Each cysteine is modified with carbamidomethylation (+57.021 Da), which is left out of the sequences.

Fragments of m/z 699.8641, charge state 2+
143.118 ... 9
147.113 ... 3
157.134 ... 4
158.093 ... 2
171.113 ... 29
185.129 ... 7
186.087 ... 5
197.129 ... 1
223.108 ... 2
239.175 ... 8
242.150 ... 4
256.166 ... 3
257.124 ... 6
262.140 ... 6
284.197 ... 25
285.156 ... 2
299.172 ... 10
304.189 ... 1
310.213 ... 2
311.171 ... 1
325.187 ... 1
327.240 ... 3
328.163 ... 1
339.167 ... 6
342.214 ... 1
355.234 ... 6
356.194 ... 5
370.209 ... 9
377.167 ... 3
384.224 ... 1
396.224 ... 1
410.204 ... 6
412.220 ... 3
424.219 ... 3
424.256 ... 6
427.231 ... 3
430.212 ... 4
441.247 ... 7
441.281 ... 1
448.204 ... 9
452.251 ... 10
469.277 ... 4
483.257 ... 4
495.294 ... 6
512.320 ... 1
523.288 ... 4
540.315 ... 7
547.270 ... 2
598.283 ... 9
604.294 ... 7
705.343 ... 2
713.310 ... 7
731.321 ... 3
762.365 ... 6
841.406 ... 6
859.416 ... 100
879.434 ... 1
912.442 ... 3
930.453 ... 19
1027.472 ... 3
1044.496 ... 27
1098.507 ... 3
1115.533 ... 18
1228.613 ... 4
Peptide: VALANAPGTGVADDK (very high, 99%)
Mods: none | Elemental formula: C59H99N17O22 | Share of listed intensity explained: 80% | Backbone bonds with an ion: 13 of 14 | Protein match: Uncharacterized protein sll0335 (sll0335, Q55587) | Position in protein: 310-324 | Organism: Synechocystis sp. | Residues the ladder does not order: V1-A2
Fragment ions: 143.12 is a2; 147.11 is y1; 157.13 is internal AL-28; 158.09 is internal AN-28; 171.11 is b2; 185.13 is internal AL; 186.09 is internal AN; 256.17 is internal ALA; 257.12 is internal ANA; 262.14 is y2; 284.20 is b3; 299.17 is internal LAN; 327.24 is a4; 355.23 is b4; 370.21 is internal ALAN; 377.17 is y3; 412.22 is internal PGTGV; 430.21 is y9^2; 441.28 is a5; 448.20 is y4; 452.25 is b5-17; 469.28 is b5; 483.26 is internal PGTGVA; 512.32 is a6; 523.29 is b6-17; 540.32 is b6; 547.27 is y5; 604.29 is y6; 705.34 is y7; 762.37 is y8; 841.41 is y9-18; 859.42 is y9; 912.44 is y10-18; 930.45 is y10; 1027.47 is y11-17; 1044.50 is y11; 1098.51 is y12-17; 1115.53 is y12; 1228.61 is y13

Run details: Source species: Synechocystis sp. PCC 6803 substr. GT-I. The sample: strain: PCC 6803 substrain GT-I; material: cells; medium: BG-11; setting: turbidostat photobioreactor, artificial day-night light regime, 7% CO2. Enzyme used for proteolysis: trypsin. Spectra were acquired by HCD fragmentation; the instrument was Q Exactive HF.